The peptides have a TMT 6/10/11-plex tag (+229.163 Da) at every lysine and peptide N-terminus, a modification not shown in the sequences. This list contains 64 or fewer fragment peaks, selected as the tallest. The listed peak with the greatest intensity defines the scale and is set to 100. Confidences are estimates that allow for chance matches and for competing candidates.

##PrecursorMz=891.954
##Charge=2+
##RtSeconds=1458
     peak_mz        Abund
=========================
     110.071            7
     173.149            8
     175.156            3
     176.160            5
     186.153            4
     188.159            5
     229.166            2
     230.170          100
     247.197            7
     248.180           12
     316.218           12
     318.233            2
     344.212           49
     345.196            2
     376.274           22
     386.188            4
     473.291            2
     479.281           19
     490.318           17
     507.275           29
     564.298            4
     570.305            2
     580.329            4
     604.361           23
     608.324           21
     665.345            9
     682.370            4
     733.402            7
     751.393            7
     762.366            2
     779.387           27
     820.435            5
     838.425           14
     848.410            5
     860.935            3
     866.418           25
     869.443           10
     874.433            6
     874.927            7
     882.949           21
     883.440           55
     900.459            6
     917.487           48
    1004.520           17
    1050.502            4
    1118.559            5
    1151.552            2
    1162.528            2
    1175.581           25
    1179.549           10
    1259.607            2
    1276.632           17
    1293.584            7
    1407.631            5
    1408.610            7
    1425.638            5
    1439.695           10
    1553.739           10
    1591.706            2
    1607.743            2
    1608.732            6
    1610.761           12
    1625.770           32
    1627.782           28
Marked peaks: 376.274 (y1 +K), 490.318 (y2 +N), 604.361 (y3 +N), 733.402 (y4 +E), 820.435 (y5 +S), 917.487 (y6 +P), 1004.520 (y7 +S), 1118.559 (y8 +N), 1175.581 (y9 +G), 1276.632 (y10 +T), 1439.695 (y11 +Y), 344.212 (b1 +N), 507.275 (b2 +Y), 608.324 (b3 +T), 665.345 (b4 +G), 779.387 (b5 +N), 866.418 (b6 +S), 1050.502 (b8 +PS), 1179.549 (b9 +E), 1293.584 (b10 +N), 1407.631 (b11 +N), 473.291 (y2-NH3), 900.459 (y6-NH3), 1259.607 (y10-NH3), 762.366 (b5-NH3), 848.410 (b6-H2O), 1162.528 (b9-NH3), 316.218 (a1), 479.281 (a2), 580.329 (a3), 751.393 (a5), 838.425 (a6), 1151.552 (a9), 882.949 (prec-H2O²⁺), 883.440 (prec-NH3²⁺), 230.170 (tag ion)
Proposed sequence: NYTGNSPSENNK
Reliability: 99%
Competing matches: -
Modifications: only the fixed ones | Share of listed intensity explained: 76% | From protein: Merozoite surface protein 1 (MSP1, Q8I0U8) | Protein positions: 1215-1226 | Taxon: Plasmodium falciparum | Precursor neutral mass: 1781.893 Da

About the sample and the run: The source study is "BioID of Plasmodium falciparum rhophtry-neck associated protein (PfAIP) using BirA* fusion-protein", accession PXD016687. organism=Plasmodium falciparum. The study characterises the rhoptry protein ARO and its interacting protein AIP in Plasmodium falciparum and their role in red blood cell invasion. Proximity biotinylation (DiQ-BioID) was used: parasites expressing PfAIP-2xFKBP-GFP and a mCherry-FRB-BirA* ligase were split into rapalog-treated and untreated cultures, biotinylated proteins were enriched and compared by TMT labelling. Sample details: material: schizont-infected erythrocytes; genotype: PfAIP-2xFKBP-GFP with mCherry-FRB-BirA* ligase; extract: streptavidin enrichment of biotinylated proteins; method: TMT labelling, nanoLC-MS/MS Q Exactive Plus, positive DDA; mixed samples: rapalog-treated and untreated. Proteolytic enzyme: trypsin.